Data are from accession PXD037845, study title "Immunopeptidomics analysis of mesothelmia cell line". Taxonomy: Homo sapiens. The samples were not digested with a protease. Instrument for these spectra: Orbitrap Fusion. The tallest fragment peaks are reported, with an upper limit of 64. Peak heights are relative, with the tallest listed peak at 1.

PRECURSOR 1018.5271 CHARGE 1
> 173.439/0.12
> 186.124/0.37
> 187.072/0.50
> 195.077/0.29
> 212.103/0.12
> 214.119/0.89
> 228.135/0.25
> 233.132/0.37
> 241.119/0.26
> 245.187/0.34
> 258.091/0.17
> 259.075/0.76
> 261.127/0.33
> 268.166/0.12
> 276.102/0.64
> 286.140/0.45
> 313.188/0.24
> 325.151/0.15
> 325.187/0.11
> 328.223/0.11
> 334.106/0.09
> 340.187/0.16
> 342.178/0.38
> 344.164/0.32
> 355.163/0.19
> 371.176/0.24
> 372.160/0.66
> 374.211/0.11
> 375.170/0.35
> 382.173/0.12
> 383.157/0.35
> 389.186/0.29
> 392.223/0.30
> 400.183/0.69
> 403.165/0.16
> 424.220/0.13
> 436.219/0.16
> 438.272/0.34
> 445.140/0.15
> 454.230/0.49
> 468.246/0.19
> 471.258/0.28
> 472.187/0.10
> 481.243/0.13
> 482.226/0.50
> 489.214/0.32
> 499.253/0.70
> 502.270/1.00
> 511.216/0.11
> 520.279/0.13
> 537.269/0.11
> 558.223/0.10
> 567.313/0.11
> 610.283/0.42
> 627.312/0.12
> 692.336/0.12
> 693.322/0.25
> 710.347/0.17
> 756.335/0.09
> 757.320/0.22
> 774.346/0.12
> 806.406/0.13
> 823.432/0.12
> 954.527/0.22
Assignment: GEVNVQM(ox)LI
P(correct): 99%
Modified residues: oxidation on M7 | Calculated mass: 1017.5165 Da | Mass error: +3.3 ppm | Share of listed intensity explained: 49% | Backbone bonds with an ion: 6 of 8 | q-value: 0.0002 | Protein's organism: Homo sapiens
Assigned peaks:
y2: 245.187
y3: 392.223
y4: 520.279
b2: 187.072
b3: 286.140
b4: 400.183
b5: 499.253
b6: 627.312
b7: 774.346
y3-CH4SO: 328.223
y3-H2O: 374.211
y4-H2O: 502.270
b4-H2O: 382.173
b4-NH3: 383.157
b5-H2O: 481.243
b5-NH3: 482.226
b6-NH3: 610.283
b7-CH4SO: 710.347
b7-H2O: 756.335
b7-NH3: 757.320
b8-CH4SO: 823.432
a5: 471.258
prec-CH4SO: 954.527
int VNV: 313.188
int NVQ: 342.178
int VQM(ox): 375.170
int QM(ox)L: 389.186
int NVQM(ox): 489.214